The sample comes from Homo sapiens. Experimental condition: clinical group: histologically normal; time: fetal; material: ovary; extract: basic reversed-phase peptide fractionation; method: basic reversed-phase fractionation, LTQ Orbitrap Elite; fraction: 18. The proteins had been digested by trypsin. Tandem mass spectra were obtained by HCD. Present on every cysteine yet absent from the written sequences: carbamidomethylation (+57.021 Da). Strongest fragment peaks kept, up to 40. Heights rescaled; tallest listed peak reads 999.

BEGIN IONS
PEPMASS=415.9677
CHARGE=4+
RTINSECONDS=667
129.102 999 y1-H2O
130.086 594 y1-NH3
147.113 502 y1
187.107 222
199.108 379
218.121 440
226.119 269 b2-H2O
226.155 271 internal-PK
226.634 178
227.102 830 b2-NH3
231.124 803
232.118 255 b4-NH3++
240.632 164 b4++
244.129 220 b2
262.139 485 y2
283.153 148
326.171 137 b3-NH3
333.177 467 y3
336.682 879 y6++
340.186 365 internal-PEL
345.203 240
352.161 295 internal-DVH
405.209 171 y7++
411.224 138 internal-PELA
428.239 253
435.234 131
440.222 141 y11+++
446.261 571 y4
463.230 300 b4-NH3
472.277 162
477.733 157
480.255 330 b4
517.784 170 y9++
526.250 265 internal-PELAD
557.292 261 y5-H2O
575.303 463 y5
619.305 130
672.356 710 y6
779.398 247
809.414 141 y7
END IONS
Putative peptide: KDVHM(ox)PKHPELADK 99%
Modified residues: oxidation on M5 | Explained intensity: 75% | Observed mass: 1659.842 Da | Residues the ladder does not order: K1-D2, P6-K7